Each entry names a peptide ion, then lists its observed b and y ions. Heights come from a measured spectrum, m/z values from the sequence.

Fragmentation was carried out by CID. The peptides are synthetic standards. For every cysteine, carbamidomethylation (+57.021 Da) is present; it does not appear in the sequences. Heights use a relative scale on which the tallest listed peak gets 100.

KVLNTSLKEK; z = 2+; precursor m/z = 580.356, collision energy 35
-----
932.541:100 [y8]
516.308:70 [y9²⁺]
1031.609:65 [y9]
507.303:35 [b9²⁺]
884.556:35 [b8]
819.457:33 [y7]
1013.599:30 [b9]
517.334:26 [y4]
705.414:22 [y6]
756.461:20 [b7]
466.774:15 [y8²⁺]
604.366:15 [y5]
341.255:13 [b3]
276.155:11 [y2]
228.171:9 [b2]
556.345:9 [b5]
404.250:7 [y3]
410.232:7 [y7²⁺]
455.298:4 [b4]
643.377:2 [b6]
-----

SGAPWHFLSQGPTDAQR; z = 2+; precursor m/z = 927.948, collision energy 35
-----
1219.607:100 [y11]
959.454:96 [y9]
820.402:94 [y14²⁺]
1072.538:93 [y10]
744.363:80 [y7]
896.441:69 [b8]
783.357:45 [b7]
1356.666:40 [y12]
1481.681:40 [b14]
678.836:34 [y12²⁺]
1111.532:34 [b10]
374.215:32 [y3]
855.921:29 [y15²⁺]
636.289:26 [b6]
687.342:24 [y6]
872.422:20 [y8]
1168.553:17 [b11]
983.473:16 [b9]
771.876:12 [y13²⁺]
1680.776:11 [b16]
499.230:8 [b5]
776.863:7 [b15²⁺]
884.432:7 [y16²⁺]
1542.745:6 [y13]
489.242:5 [y4]
590.289:4 [y5]
1552.718:4 [b15]
1366.654:3 [b13]
1639.798:3 [y14]
303.178:2 [y2]
683.831:2 [b13²⁺]
741.344:2 [b14²⁺]
840.892:2 [b16²⁺]
313.151:1 [b4]
436.715:1 [y8²⁺]
492.240:1 [b9²⁺]
610.307:1 [y11²⁺]
1265.606:1 [b12]
-----

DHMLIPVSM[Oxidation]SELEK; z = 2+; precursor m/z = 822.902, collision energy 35
-----
1035.503:100 [y9]
610.302:45 [b5]
497.218:25 [b4]
1148.587:17 [y10]
384.134:13 [b3]
1261.671:9 [y11]
765.389:6 [y13²⁺]
1392.711:6 [y12]
253.093:4 [b2]
839.382:3 [y7]
469.729:2 [y8²⁺]
806.423:2 [b7]
938.450:2 [y8]
707.354:1 [b6]
1369.649:1 [b12]
1498.692:1 [b13]
-----

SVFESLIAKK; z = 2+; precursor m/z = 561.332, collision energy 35
-----
468.282:100 [y8²⁺]
935.556:47 [y8]
659.445:28 [y6]
788.488:19 [y7]
459.329:13 [y4]
346.245:8 [y3]
517.816:7 [y9²⁺]
187.108:6 [b2]
572.413:5 [y5]
334.176:4 [b3]
275.208:2 [y2]
463.219:2 [b4]
550.251:2 [b5]
663.335:2 [b6]
776.419:2 [b7]
847.456:2 [b8]
975.551:1 [b9]
-----

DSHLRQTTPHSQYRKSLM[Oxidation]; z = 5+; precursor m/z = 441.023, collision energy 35
-----
514.763:100 [y8²⁺]
421.549:83 [y10³⁺]
419.712:17 [b7²⁺]
583.293:14 [y9²⁺]
517.915:13 [b13³⁺]
631.819:13 [y10²⁺]
391.863:11 [b10³⁺]
470.236:10 [b8²⁺]
455.231:7 [y11³⁺]
463.560:7 [b12³⁺]
166.053:6 [y1]
305.159:6 [b5²⁺]
407.218:6 [y6²⁺]
494.264:6 [y4]
203.066:4 [b2]
340.125:4 [b3]
471.247:4 [y7²⁺]
518.762:4 [b9²⁺]
621.328:4 [y15³⁺]
369.188:3 [b6²⁺]
389.198:3 [y9³⁺]
453.209:3 [b4]
488.914:3 [y12³⁺]
531.600:3 [y13³⁺]
587.292:3 [b10²⁺]
313.826:1 [b8³⁺]
612.647:1 [b15³⁺]
-----

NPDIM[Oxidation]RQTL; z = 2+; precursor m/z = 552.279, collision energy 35
-----
495.258:100 [y8²⁺]
486.732:99 [b8²⁺]
664.345:35 [y5]
777.429:26 [y6]
871.409:17 [b7]
517.309:16 [y4]
436.208:13 [b7²⁺]
440.214:13 [b4]
892.456:13 [y7]
233.150:12 [y2]
212.103:9 [b2]
446.731:6 [y7²⁺]
587.249:5 [b5]
743.350:5 [b6]
327.130:4 [b3]
361.208:2 [y3]
372.179:2 [b6²⁺]
972.457:2 [b8]
389.218:1 [y6²⁺]
-----

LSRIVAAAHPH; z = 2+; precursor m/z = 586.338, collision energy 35
-----
919.547:100 [b9]
253.130:29 [y2]
460.277:19 [b9²⁺]
782.488:17 [b8]
508.804:8 [b10²⁺]
711.451:4 [b7]
461.226:3 [y4]
569.377:3 [b5]
603.300:2 [y6]
640.414:2 [b6]
815.452:2 [y8]
1016.600:2 [b10]
357.224:1 [b3]
390.188:1 [y3]
470.309:1 [b4]
532.263:1 [y5]
702.368:1 [y7]
-----